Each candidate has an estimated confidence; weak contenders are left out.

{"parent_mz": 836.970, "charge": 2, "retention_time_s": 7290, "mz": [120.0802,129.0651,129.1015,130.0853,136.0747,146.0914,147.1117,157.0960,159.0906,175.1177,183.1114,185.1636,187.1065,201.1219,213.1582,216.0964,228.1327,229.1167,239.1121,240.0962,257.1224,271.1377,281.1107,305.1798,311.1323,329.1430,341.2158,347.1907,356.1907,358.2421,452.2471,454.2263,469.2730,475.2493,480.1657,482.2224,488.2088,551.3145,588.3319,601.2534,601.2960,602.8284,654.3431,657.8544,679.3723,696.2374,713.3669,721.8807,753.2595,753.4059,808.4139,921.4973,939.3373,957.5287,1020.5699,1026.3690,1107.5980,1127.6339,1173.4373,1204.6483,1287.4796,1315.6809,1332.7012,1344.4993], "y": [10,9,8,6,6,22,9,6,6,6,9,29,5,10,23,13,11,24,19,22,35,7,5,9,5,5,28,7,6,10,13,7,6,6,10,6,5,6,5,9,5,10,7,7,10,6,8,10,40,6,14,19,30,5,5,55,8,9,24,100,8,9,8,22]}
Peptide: IVQQPSVLEQVFSAK (prob. 99%)
Modifications: none
Calculated monoisotopic mass: 1671.9196 Da
Matched intensity: 48%
Bond coverage: 12 of 14
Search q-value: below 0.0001
Order not fixed by the main ion series: I1-V2, S13-A14
Assignments: imm F at 120.0802 | y1-18 at 129.1015 | y1-17 at 130.0853 | y1 at 147.1117 | a2 at 185.1636 | int(SV) at 187.1065 | y2-17 at 201.1219 | b2 at 213.1582 | int(VQ) at 228.1327 | int(QQ) at 257.1224 | y3 at 305.1798 | b3 at 341.2158 | int(VQQ) at 356.1907 | y4 at 452.2471 | b4 at 469.2730 | y5 at 551.3145 | y11^2 at 602.8284 | int(PSVLEQ) at 654.3431 | y12-18^2 at 657.8544 | y6 at 679.3723 | y13-18^2 at 721.8807 | y7 at 808.4139 | y8 at 921.4973 | y9 at 1020.5699 | y10 at 1107.5980 | y11 at 1204.6483 | y12-17 at 1315.6809 | y12 at 1332.7012

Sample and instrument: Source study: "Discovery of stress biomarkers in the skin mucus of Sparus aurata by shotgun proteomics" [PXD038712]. This sample is of Sparus aurata origin. Conditions of this sample: material: skin mucus; treatment: hypoxia. Protease for the digest: trypsin. Spectra were acquired on Q Exactive.